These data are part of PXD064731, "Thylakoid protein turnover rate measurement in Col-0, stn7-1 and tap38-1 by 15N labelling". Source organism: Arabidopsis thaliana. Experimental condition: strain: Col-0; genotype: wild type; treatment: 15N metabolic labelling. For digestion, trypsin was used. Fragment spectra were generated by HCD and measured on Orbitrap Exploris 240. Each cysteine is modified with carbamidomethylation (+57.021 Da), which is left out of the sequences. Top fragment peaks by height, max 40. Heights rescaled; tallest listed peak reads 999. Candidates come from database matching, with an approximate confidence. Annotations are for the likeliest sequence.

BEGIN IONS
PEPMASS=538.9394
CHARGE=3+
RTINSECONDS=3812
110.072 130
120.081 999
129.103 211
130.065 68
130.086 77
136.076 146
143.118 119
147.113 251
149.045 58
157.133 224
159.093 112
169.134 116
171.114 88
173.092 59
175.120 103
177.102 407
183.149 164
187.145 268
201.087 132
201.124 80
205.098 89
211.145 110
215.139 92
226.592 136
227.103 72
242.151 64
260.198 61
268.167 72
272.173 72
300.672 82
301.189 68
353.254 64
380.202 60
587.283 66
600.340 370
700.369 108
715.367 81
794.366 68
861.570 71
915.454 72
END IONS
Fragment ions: y1 +K (147.113) | y2 +L (260.198) | y5 +PEN (600.340) | y5 2+ (300.672) | y6 +D (715.367) | y8 +AE (915.454) | b2 +GF (205.098) | b6 (587.283) | b7 +L (700.369) | y1-H2O (129.103) | y1-NH3 (130.086) | a2 (177.102) | int LG-CO (143.118) | int LG (171.114) | int AE-CO (173.092) | int PL-CO (183.149) | int AE (201.087) | int PL (211.145) | int PE (227.103) | int GLA (242.151) | int PLG (268.167) | immonium F (120.081)
Peptide call: GFDPLGLAEDPENLK
Conf.: 0.99
Molecular formula: C72H111N17O25 | Calculated mass: 1613.7937 Da | Bonds covered: 7 of 14 | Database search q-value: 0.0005 | Source protein: Chlorophyll a-b binding protein 4, chloroplastic (LHCA4, P27521) | Organism: Arabidopsis thaliana | Neutral mass: 1613.796 Da | Termini: one end was not made by the enzyme